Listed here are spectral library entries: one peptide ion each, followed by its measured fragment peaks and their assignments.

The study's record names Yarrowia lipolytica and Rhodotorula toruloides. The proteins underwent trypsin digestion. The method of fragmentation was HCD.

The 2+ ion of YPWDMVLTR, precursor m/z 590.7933
120.080 44
125.071 42
136.075 206 Imm-Y
159.091 89 Imm-W
175.119 51 y1
178.322 12
233.128 193 a2
233.164 15
235.118 49
256.144 92 internal PW-CO
259.140 12 y2-NH3
261.123 117 b2
261.158 16
263.102 11
276.166 34 y2
284.139 108 internal PW
285.087 14
302.114 23 internal WD
330.129 27
348.203 19
378.130 48
382.232 10
389.250 85 y3
399.166 78 internal PWD
428.263 11
433.153 14 internal WDM
447.202 30 b3
449.204 14
452.224 117 y7-NH3++
460.736 31 y7++
477.245 23
488.319 88 y4
491.214 17
500.257 15 y8-H2O++
502.212 10
509.263 999 y8++
530.209 19 internal PWDM
562.230 35 b4
562.333 24
581.789 17 precursor-H2O++
582.282 30 precursor-NH3++
619.359 244 y5
629.275 15 internal PWDMV
650.324 11
677.367 13
685.398 19
693.268 10 b5
734.386 548 y6
792.339 11 b6
903.435 10 y7-NH3
920.464 819 y7
930.443 12
1017.516 170 y8
1066.578 14
ID confidence: 0.99

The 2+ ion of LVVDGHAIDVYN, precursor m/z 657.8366
113.280 33
120.080 34
133.060 540 y1
136.074 645 Imm-Y
173.127 379
175.118 81
178.324 35
183.148 218
185.091 43
185.164 309 a2
201.122 179
211.143 178
213.086 41
213.159 213 b2
279.096 143 y2-NH3
296.123 431 y2
310.211 80
316.149 168
326.170 139
403.225 33 b8++
413.203 63
417.200 42
425.239 50
460.747 63 b9++
480.219 51
496.280 81
499.785 582
526.285 64
531.287 130
557.299 63
577.813 34
593.309 80
618.320 300
619.333 36
621.332 66 b6
625.355 90
689.358 744
692.372 156 b7
696.385 55
708.331 96
713.395 110
784.430 132
788.426 735
805.455 192 b8
807.399 152
888.431 31 y8
901.512 123
902.492 50
906.465 69
920.483 593 b9
952.459 35
970.459 98
991.554 93 a10
998.563 613
1001.543 38 b10-H2O
1003.455 47 y9
1012.547 45
1019.552 999 b10
1069.537 34
1085.490 71 y10-NH3
1102.517 213 y10
1113.589 239
1154.618 77 a11
1182.616 460 b11
ID confidence: 0.99

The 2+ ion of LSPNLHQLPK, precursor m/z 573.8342
110.070 47 Imm-H
120.080 80
129.101 50 y1-H2O
136.075 116
147.112 43 y1
148.219 102
148.239 26
169.133 50
173.127 99 a2
175.119 34
185.091 45 internal SP
185.164 56
187.143 42
201.122 88 b2
207.111 29
212.102 65 internal PN
213.158 97
215.137 33
217.136 75
226.155 27 y2-H2O
244.164 144 y2
245.130 51
249.159 64
277.153 95
280.164 29 b3-H2O
325.189 31 internal PNL
357.250 30 y3
360.192 55
393.943 31
409.736 53
410.238 99
411.955 54
437.969 49
443.230 33
465.264 49 y8-NH3++
473.777 999 y8++
495.977 39
517.292 184 y9++
522.287 82
545.299 67
555.284 47
556.252 40
564.826 71 precursor-H2O++
622.366 99 y5
658.852 53
703.388 85 internal PNLHQL
721.836 38
735.451 52 y6
743.900 56
755.356 30
788.416 44
790.419 38 b7
817.458 38
818.462 82
818.843 40
819.472 102
849.494 50 y7
901.499 97
903.505 68 b8
931.465 30
932.549 27
933.547 34
946.547 187 y8
1032.535 33
ID confidence: 0.99

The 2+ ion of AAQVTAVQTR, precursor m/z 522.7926
112.925 16
115.086 49 a2
120.002 20
143.080 105 b2
152.069 22
152.362 21
160.106 24
164.495 28
170.525 23
175.118 47 y1
178.312 41
178.326 29
186.086 116
186.121 26
200.103 59 internal AQ
200.138 47 internal QV-CO
203.101 78
212.996 28
218.149 44
228.133 51 internal QV
246.107 27
271.139 382 b3
276.163 36 y2
317.189 50
321.658 32
342.214 50 a4
348.510 26
370.206 77 b4
403.052 28
404.224 98 y3
442.750 333 y8-H2O++
451.754 70 y8++
460.553 30
486.769 31
503.292 212 y4
513.781 78 precursor-H2O++
517.311 43
574.330 282 y5
645.367 57
675.377 999 y6
759.411 135
774.445 681 y7
828.070 32
835.915 38
858.477 44
885.480 75 y8-NH3
902.508 42 y8
ID confidence: 0.99